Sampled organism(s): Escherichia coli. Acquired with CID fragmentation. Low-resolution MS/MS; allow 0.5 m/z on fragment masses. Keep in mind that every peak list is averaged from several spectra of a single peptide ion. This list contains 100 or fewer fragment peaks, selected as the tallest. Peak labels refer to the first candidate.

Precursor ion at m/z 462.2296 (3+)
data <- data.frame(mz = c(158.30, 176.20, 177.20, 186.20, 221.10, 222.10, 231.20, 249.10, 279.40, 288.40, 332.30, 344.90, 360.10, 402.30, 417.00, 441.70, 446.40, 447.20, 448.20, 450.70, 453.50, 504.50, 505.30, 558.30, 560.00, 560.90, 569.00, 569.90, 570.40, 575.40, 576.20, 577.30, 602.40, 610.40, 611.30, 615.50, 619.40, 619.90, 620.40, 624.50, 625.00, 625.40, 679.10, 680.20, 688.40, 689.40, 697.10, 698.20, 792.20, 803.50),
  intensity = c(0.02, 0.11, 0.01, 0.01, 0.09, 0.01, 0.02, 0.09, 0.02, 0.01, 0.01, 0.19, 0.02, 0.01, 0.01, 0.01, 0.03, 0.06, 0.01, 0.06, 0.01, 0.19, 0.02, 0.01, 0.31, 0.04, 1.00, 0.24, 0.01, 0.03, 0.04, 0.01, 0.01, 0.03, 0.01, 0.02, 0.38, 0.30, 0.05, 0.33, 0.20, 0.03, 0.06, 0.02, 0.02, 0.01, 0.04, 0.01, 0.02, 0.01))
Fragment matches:
a2: 221.10
b2-H2O: 231.20
b2: 249.10
y6++: 344.90
y4: 446.40
y9++: 504.50
y10-H2O++: 560.00
y10++: 569.00
y5: 575.40
y11-H2O++: 610.40
y11++: 619.40
y6: 688.40
b6: 697.10
b6 M+1: 698.20
Top candidate: FTEGFDIENGKK
Confidence in the match: very strong
Could also be: -
Modified residues: none | Theoretical neutral mass: 1383.6670 Da | Intensity explained: 57% | Bond coverage: 6 of 11 | From protein: Glycerophosphodiester phosphodiesterase, periplasmic (glpQ, P09394) | Protein positions: 117-128 | Stretches of unproven order: G4-D6, N9-K12